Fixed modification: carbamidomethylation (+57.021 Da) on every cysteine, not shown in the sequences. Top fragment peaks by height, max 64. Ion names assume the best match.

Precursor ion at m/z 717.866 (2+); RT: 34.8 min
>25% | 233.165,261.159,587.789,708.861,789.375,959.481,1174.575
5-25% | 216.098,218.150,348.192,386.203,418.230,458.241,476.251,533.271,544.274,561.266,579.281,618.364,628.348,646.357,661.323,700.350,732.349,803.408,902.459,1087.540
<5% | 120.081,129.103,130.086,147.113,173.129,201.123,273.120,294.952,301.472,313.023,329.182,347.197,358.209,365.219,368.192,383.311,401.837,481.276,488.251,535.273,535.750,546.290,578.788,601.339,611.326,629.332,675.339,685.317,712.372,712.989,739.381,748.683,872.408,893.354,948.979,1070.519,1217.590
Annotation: 147.11 -> y1; 218.15 -> y2; 347.20 -> y3; 418.23 -> y4; 546.29 -> y5; 675.34 -> y6; 732.35 -> y7; 789.38 -> y8; 902.46 -> y9; 959.48 -> y10; 1087.54 -> y11; 544.27 -> y11^2+; 1174.58 -> y12; 587.79 -> y12^2+; 661.32 -> y13^2+; 261.16 -> b2; 348.19 -> b3; 476.25 -> b4; 533.27 -> b5; 646.36 -> b6; 1217.59 -> b12; 129.10 -> y1-18; 130.09 -> y1-17; 201.12 -> y2-17; 329.18 -> y3-18; 535.27 -> y11-18^2+; 578.79 -> y12-18^2+; 579.28 -> y12-17^2+; 458.24 -> b4-18; 628.35 -> b6-18; 629.33 -> b6-17; 872.41 -> b9-17; 1070.52 -> b11-18; 233.17 -> a2; 618.36 -> a6; 708.86 -> precursor-18^2+; 216.10 -> internal SQ; 273.12 -> internal SQG; 386.20 -> internal SQGI; 120.08 -> imm. F
Top hit: LFSQGIGGEQAQ[Deamidated]AK
P(correct): 95%
Calculated mass: 1433.7151 Da; Intensity explained: 89%; Cleavages seen: 13 of 13; Source protein: Conserved oligomeric Golgi complex subunit 4 (COG4, Q9H9E3); Taxon: Homo sapiens; Neutral mass: 1433.717 Da

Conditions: Sample: Homo sapiens. Protease used: trypsin. Precursor fragmentation: HCD.